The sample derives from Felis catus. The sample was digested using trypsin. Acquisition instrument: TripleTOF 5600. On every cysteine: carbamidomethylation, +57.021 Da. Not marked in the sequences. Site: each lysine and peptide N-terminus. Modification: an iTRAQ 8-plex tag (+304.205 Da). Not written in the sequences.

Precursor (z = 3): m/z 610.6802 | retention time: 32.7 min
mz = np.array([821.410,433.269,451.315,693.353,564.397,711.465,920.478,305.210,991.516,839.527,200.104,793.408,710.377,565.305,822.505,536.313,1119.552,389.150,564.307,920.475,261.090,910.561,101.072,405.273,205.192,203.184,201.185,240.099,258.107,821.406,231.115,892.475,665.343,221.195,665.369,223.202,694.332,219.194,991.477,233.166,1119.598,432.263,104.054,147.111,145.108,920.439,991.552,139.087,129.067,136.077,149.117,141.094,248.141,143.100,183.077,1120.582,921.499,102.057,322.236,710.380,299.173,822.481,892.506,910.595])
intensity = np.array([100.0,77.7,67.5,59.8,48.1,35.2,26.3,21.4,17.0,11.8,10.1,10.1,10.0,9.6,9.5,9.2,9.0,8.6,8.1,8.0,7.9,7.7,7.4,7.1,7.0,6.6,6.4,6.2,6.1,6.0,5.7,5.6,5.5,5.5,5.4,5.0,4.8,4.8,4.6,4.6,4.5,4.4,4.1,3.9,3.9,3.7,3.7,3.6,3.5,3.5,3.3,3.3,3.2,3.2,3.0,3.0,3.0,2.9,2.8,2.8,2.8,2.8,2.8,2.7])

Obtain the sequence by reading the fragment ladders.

A neutral mass of 1829.019 Da follows from the precursor at m/z 610.6802 with charge 3+.

y series (read from the C-terminus; start 19.018, water plus a proton):
y1 451.315: +432.297 = K(+304.21)
y2 564.397: +113.082 = L/I
y3 711.465: +147.068 = F
y4 839.527: +128.062 = Q
y5 910.561: +71.034 = A
Spacing between the final y ion and MH+: 919.47 = a gap, not read here

b ions read from the N-terminal end; the starting point is a proton (1.007):
b1 433.269: +432.262 = Q with the terminal +304.21
b2 564.307: +131.038 = M
b3 693.353: +129.046 = E
b4 821.410: +128.057 = Q
b5 920.478: +99.068 = V
b6 991.516: +71.038 = A

Sequence matched: QMEQVAQFLK (theoretical mass 1829.033 Da). Note that the steps do not separate L from I.

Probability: 99%
Peak identities: 821.410: b4 | 433.269: b1 | 451.315: y1 | 693.353: b3 | 564.397: y2 | 711.465: y3 | 920.478: b5 | 305.210: tag ion | 991.516: b6 | 839.527: y4 | 200.104: int. AQ | 822.505: y4-NH3 | 536.313: a2 | 389.150: int. MEQ | 564.307: b2 | 261.090: int. ME | 910.561: y5 | 405.273: a1 | 240.099: int. EQ-H2O | 258.107: int. EQ | 104.054: immonium M